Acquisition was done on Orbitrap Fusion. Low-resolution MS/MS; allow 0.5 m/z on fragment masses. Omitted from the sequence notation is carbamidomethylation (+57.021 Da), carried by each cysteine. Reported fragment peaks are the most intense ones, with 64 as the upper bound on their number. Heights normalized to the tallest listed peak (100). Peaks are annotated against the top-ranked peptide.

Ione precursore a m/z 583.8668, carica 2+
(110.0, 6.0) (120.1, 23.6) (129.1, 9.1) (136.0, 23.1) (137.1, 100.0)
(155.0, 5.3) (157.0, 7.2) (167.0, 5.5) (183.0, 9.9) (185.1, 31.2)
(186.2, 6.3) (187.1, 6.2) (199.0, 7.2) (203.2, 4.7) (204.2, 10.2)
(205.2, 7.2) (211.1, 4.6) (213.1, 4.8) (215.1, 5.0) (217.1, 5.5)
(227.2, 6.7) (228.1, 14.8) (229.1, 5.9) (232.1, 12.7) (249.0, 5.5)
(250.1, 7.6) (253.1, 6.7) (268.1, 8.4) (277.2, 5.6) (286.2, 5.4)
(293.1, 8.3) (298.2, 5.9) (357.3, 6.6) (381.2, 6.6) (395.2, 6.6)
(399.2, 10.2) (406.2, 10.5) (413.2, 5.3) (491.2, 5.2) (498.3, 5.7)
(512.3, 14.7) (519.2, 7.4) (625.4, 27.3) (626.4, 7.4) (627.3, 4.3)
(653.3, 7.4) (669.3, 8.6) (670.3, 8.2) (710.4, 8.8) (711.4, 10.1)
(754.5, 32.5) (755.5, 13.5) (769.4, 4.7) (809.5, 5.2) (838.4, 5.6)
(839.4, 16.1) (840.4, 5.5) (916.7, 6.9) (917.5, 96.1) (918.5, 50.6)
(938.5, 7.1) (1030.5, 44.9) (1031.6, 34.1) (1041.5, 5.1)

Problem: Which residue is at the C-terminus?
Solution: R, arginine.

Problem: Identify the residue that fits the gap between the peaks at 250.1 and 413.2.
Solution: Gap: 163.1 | Match: tyrosine (Y) | Residue mass: 163.1

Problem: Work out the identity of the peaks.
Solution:
136.0  immonium Y
167.0  y1-18
185.1  y1
232.1  b2-18
250.1  b2
268.1  y2-18
286.2  y2
381.2  y3-18
395.2  b3-18
399.2  y3
413.2  b3
512.3  y4
625.4  y5
626.4  y5 isotope
754.5  y6
755.5  y6 isotope
917.5  y7
918.5  y7 isotope
1030.5  y8
1031.6  y8 isotope

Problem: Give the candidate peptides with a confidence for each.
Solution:
- K[+8.0142]LYELIITR[+10.0083] 0.99

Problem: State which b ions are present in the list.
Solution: b2 and b3.

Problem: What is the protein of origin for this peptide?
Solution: Calpain-1 catalytic subunit (CAPN1, P07384), residues 654 to 662.

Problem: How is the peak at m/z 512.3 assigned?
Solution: Assignment for m/z 512.3: y4, i.e. the last 4 residues (IITR), charge 1+.

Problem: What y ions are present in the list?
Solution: y1, y2, y3, y4, y5, y6, y7 and y8.